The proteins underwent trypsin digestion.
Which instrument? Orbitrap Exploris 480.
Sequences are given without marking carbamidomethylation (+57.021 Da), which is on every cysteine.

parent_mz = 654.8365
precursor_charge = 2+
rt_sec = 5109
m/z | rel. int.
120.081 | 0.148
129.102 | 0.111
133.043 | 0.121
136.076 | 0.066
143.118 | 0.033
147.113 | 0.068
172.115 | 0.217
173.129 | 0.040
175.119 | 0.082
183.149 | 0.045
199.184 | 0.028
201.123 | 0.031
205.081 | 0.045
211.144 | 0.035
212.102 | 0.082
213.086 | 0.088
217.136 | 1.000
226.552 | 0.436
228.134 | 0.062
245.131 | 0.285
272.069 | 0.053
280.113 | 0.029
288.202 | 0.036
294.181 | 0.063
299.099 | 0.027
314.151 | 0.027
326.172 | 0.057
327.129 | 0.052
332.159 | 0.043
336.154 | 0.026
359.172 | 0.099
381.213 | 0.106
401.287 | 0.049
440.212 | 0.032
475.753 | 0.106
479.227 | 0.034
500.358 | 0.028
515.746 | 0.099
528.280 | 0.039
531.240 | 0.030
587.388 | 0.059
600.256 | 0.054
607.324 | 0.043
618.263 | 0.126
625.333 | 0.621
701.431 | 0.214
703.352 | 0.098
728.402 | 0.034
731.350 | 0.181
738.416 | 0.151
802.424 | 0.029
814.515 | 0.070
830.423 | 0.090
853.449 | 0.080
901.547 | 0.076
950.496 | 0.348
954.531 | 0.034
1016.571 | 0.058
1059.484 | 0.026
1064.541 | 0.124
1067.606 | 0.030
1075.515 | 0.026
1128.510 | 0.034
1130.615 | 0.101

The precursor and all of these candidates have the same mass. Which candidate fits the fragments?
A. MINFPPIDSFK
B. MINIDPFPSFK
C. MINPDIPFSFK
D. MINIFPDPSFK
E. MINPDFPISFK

Option C. Series b and y, matched ions: 8 for A, 9 for B, 12 for C, 8 for D and 10 for E.

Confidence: 99%
Peaks accounted for:
120.081,immonium F
129.102,y1-H2O
147.113,y1
183.149,internal-IP-CO
211.144,internal-IP
212.102,internal-NP
213.086,internal-PD
217.136,a2
228.134,internal-IN
245.131,b2
294.181,y2
314.151,internal-PFS-H2O
326.172,internal-PDI
327.129,internal-NPD
332.159,internal-PFS
359.172,b3
381.213,y3
440.212,internal-INPD
475.753,y8 2+
479.227,internal-PFSF
528.280,y4
607.324,y5-H2O
625.333,y5
738.416,y6
853.449,y7
950.496,y8
1064.541,y9